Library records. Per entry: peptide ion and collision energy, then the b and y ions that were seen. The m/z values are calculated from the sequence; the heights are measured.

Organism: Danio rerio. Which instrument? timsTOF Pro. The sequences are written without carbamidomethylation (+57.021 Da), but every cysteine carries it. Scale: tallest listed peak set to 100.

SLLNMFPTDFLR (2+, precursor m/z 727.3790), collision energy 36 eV
201.123|57.4 b2
288.203|30.6 y2
314.207|38.0 b3
428.250|100.0 b4
435.271|89.8 y3
550.298|11.1 y4
559.291|37.0 b5
651.346|16.7 y5
706.359|33.3 b6
748.399|86.1 y6
895.467|62.9 y7
1026.508|54.6 y8
1140.551|34.3 y9
1253.635|20.4 y10

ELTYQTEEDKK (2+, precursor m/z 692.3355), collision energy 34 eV
275.208|11.8 y2
344.182|100.0 b3
390.235|85.9 y3
507.245|50.6 b4
519.277|44.7 y4
648.320|49.4 y5
749.368|78.8 y6
877.426|36.5 y7
1040.490|10.6 y8
1141.537|11.8 y9

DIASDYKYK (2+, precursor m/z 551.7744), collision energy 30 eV
229.118|55.6 b2
300.155|50.6 b3
310.176|92.6 y2
387.187|22.2 b4
438.271|32.1 y3
502.214|35.8 b5
601.334|23.5 y4
716.361|29.6 y5
803.393|13.6 y6
874.430|100.0 y7
956.436|24.7 b8

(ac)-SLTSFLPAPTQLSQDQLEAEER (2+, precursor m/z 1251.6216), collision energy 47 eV
304.162|24.2 y2
344.182|21.8 b3
431.214|52.4 b4
433.204|26.6 y3
504.241|25.0 y4
578.282|54.8 b5
633.284|37.9 y5
691.366|100.0 b6
746.368|39.5 y6
788.419|21.0 b7
859.456|8.9 b8
874.427|14.5 y7
989.453|59.7 y8
1057.556|25.8 b10
1204.544|33.1 y10
1317.628|8.1 y11

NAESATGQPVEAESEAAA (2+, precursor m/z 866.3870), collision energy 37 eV
232.129|37.1 y3
315.130|61.8 b3
361.172|71.9 y4
402.162|62.9 b4
448.204|10.1 y5
473.199|38.2 b5
574.247|48.3 b6
577.246|40.5 y6
631.268|47.2 b7
648.284|25.9 y7
759.327|100.0 b8
777.326|11.2 y8
955.448|44.9 b10
973.447|67.4 y10
1084.491|13.5 b11
1101.506|34.8 y11
1155.528|20.2 b12
1259.575|27.0 y13
1284.570|27.0 b13

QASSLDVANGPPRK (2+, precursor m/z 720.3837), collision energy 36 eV
200.103|16.4 b2
287.135|55.0 b3
303.214|50.8 y2
374.167|27.5 b4
400.267|31.2 y3
487.251|11.6 b5
497.319|65.1 y4
554.341|100.0 y5
602.278|4.8 b6
668.384|49.2 y6
701.346|20.1 b7
739.421|97.4 y7
772.384|28.6 b8
838.489|49.7 y8
886.427|27.5 b9
943.448|4.8 b10
953.516|64.0 y9
1066.600|6.3 y10
1153.632|20.6 y11
1240.664|4.8 y12
1311.702|5.3 y13